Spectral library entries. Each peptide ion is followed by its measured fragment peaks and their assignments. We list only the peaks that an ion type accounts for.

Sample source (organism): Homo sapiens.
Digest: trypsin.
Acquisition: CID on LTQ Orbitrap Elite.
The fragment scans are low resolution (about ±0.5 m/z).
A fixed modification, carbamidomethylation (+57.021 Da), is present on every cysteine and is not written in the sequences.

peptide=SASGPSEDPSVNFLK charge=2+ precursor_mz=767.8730
521.25 22 y4
598.25 13 b7-18
616.65 45 y11^2
620.50 6 y5
645.42 45 y12^2
688.94 100 y13^2
707.50 4 y6
713.37 4 b8-18
724.37 6 y14^2
731.35 28 b8
732.42 7 b8 isotope
758.90 16 precursor-18^2
804.40 81 y7
805.46 15 y7 isotope
919.45 54 y8
920.53 10 y8 isotope
1014.63 10 b11
1015.53 5 b11 isotope
1048.55 8 y9
1135.62 8 y10
1232.57 19 y11
1233.64 18 y11 isotope
1275.64 7 b13
1289.60 8 y12
Match confidence: high, 99%